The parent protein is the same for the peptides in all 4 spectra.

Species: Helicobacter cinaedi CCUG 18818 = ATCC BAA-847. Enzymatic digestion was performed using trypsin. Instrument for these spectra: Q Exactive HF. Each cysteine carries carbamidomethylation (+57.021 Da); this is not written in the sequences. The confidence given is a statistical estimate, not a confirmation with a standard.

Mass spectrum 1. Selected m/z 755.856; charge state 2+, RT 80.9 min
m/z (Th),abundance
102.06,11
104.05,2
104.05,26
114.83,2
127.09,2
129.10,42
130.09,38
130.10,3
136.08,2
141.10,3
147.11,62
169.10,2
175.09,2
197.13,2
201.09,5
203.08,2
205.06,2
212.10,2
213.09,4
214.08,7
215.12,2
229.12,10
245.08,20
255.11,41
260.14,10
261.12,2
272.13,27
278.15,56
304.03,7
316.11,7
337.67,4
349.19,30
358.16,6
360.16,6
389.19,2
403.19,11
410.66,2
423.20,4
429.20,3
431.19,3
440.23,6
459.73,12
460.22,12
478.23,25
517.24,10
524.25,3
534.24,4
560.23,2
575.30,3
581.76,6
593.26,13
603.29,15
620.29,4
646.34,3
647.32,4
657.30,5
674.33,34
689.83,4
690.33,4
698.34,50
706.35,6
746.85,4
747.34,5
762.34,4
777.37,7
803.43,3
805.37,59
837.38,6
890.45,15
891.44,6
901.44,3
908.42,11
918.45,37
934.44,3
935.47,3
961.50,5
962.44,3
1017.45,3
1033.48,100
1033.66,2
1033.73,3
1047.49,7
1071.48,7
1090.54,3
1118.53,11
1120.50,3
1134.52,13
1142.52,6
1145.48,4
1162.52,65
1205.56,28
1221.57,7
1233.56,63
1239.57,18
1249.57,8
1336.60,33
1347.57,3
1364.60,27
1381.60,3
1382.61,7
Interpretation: DRPAYAMIDEAMK, 99%
Fragment matches: {"b9": 1033.48, "b10": 1162.52, "b11": 1233.56, "y1": 147.11, "b7": 805.37, "y2": 278.15, "y12^2": 698.34, "y1-H2O": 129.10, "b2-NH3": 255.11, "y1-NH3": 130.09, "b8": 918.45, "b6": 674.33, "a12": 1336.60, "y3": 349.19, "a11": 1205.56, "b2": 272.13, "b12": 1364.60, "Imm-M": 104.05, "y4": 478.23, "internal DE": 245.08, "y11": 1239.57, "a8": 890.45, "b5": 603.29, "a10": 1134.52, "y5": 593.26, "b8^2": 459.73, "y4-H2O": 460.22, "Imm-E": 102.06, "b7^2": 403.19, "y8": 908.42, "y2-H2O": 260.14, "internal ID": 229.12, "b9^2": 517.24, "internal DEA": 316.11, "a7": 777.37, "y11-H2O": 1221.57, "y9": 1071.48, "internal IDE": 358.16, "internal MID": 360.16, "y6": 706.35, "b10^2": 581.76, "b4": 440.23, "y7": 837.38, "y10": 1142.52, "parent-NH3^2": 747.34, "internal EA": 201.09, "b6-NH3": 657.30, "y12-NH3^2 isotope": 690.33, "internal PAYAM": 534.24, "internal PAYAMI": 647.32, "b6^2": 337.67, "b4-NH3": 423.20, "y11^2": 620.29, "parent-H2O^2": 746.85, "y12-NH3^2": 689.83, "a5": 575.30, "internal IDEA": 429.20, "b12-NH3": 1347.57, "internal PA-CO": 141.10, "internal AMID": 431.19, "internal AM-CO": 175.09, "internal PA": 169.10, "Imm-Y": 136.08, "internal AM": 203.08, "y2-NH3": 261.12}

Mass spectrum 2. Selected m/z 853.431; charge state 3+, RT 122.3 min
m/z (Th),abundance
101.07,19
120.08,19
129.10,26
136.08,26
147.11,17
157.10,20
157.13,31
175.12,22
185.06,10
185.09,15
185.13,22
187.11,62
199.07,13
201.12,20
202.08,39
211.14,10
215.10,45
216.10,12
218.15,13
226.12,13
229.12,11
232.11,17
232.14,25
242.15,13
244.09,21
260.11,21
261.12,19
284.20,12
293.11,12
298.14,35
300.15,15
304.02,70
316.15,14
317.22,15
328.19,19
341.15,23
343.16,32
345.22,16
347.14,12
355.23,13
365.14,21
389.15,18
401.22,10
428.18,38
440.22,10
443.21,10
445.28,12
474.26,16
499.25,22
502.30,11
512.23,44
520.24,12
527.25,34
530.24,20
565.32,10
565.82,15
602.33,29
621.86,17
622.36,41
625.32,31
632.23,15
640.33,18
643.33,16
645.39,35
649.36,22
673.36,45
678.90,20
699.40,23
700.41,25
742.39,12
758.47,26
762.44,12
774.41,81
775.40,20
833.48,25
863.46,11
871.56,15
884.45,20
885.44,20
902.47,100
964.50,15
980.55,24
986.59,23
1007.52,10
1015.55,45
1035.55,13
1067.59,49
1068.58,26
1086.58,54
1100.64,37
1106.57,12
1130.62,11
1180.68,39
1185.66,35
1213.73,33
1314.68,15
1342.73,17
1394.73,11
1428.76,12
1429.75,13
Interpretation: DVIDSIVCVENEVAIQTAQELGR, 99%
Fragment matches: {"y8": 902.47, "y7": 774.41, "a2": 187.11, "y10": 1086.58, "y9": 1015.55, "y6": 673.36, "b2": 215.10, "b5-H2O": 512.23, "y11": 1185.66, "internal IDS-H2O": 298.14, "internal VEN": 343.16, "b6-H2O": 625.32, "y5": 602.33, "y10-H2O": 1068.58, "y2": 232.14, "y1": 175.12, "y8-NH3": 885.44, "b5": 530.24, "y8-H2O": 884.45, "Imm-Q": 101.07, "b3": 328.19, "internal CVE": 389.15, "b6": 643.33, "y4": 474.26, "y3": 345.22, "internal EVA": 300.15, "internal IDS": 316.15, "y13 isotope": 1429.75, "y13": 1428.76, "internal VAI": 284.20, "b7": 742.39, "b4": 443.21}
Likely interfering peptide: SPQDVISFAIFGNIAK, charge 2, m/z 853.96; its peaks: y1 147.11, b2 185.09, y2 218.15, b4 428.18, y4 445.28, y5 502.30, b5 527.25, b6 640.33, y6 649.36, y10 1067.59

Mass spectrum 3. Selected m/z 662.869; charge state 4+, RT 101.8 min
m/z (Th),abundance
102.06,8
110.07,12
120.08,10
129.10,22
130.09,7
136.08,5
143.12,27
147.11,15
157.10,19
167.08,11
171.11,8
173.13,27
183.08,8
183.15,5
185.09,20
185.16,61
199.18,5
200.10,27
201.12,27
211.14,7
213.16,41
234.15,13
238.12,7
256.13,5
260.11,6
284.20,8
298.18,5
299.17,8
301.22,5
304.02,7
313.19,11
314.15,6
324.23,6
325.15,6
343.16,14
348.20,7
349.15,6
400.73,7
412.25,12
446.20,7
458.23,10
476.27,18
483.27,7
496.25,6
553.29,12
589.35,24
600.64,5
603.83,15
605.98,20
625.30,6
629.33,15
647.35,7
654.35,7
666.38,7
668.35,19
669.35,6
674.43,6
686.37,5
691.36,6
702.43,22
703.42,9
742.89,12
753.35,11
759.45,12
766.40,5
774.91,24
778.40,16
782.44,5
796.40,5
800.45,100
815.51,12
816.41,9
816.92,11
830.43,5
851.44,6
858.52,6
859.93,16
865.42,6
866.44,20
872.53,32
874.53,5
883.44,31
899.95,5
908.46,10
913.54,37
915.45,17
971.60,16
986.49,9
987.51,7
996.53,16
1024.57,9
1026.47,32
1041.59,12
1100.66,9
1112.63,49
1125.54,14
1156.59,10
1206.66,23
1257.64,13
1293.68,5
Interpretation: IPHIQIIGVEPSASPLLSQGQAGAHK, 99%
Fragment matches: {"b8": 872.53, "y9": 883.44, "internal AGA": 200.10, "y16^2": 774.91, "b5": 589.35, "y12": 1206.66, "b6": 702.43, "y1-H2O": 129.10, "y7": 668.35, "y10": 996.53, "b9": 971.60, "y12^2": 603.83, "y1": 147.11, "internal PSAS": 343.16, "b7": 815.51, "Imm-H": 110.07, "b10": 1100.66, "Imm-E": 102.06, "internal IIG": 284.20, "b2": 211.14, "y1-NH3": 130.09, "internal PSA-H2O": 238.12, "b3": 348.20, "y5": 483.27, "y13^2": 647.35, "a6": 674.43, "y9-H2O": 865.42, "internal PLL": 324.23, "internal PSA": 256.13, "y8": 796.40, "a2": 183.15, "y13": 1293.68, "y16-NH3^2": 766.40, "internal SPL": 298.18, "y17-H2O^2": 830.43}

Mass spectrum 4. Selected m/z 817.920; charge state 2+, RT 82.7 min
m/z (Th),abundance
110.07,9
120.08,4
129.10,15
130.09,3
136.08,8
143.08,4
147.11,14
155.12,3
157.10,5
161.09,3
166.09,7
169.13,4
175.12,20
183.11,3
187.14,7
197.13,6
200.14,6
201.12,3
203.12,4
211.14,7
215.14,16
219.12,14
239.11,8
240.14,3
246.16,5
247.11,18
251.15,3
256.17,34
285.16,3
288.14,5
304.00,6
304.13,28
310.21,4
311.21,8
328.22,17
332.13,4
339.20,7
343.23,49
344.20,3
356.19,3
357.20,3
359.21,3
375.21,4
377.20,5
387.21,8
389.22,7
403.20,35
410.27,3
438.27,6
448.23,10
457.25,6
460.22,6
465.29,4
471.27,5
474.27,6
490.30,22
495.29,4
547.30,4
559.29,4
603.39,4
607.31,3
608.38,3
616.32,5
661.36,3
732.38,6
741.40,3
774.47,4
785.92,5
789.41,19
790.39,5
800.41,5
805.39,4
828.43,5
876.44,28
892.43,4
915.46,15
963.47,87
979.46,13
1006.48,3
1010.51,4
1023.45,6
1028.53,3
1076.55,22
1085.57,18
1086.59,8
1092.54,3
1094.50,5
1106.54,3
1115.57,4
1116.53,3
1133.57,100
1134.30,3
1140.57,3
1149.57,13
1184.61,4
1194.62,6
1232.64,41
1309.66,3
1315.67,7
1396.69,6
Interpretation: VGVM(ox)VGISSGANVAMAR, 99%
Fragment matches: {"y12": 1133.57, "y10": 963.47, "y13": 1232.64, "b4": 403.20, "b3": 256.17, "y9": 876.44, "internal GVM(ox)": 304.13, "y11": 1076.55, "y1": 175.12, "y8": 789.41, "internal VM(ox)": 247.11, "a2": 129.10, "internal VM(ox)-CO": 219.12, "y4": 448.23, "b4-CH4SO": 339.20, "y7": 732.38, "b5-CH4SO": 438.27, "b9-H2O": 828.43, "y3": 377.20, "y2": 246.16, "b2": 157.10, "parent-CH4SO^2": 785.92, "y12-H2O": 1115.57, "a4": 375.21, "y5": 547.30, "b6-CH4SO": 495.29, "b6": 559.29, "b8-H2O": 741.40, "internal IS-H2O": 183.11, "b7-CH4SO": 608.38, "internal IS": 201.12, "internal ANVA": 356.19}

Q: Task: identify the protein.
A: Cysteine synthase (cysK_2, A0AAI8QFI1).

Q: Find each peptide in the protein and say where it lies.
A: DRPAYAMIDEAMK (41-53), IPHIQIIGVEPSASPLLSQGQAGAHK (190-215), DVIDSIVCVENEVAIQTAQELGR (231-253), VGVMVGISSGANVAMAR (254-270).

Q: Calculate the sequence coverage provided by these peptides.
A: 26% coverage, from 79 of 301 residues.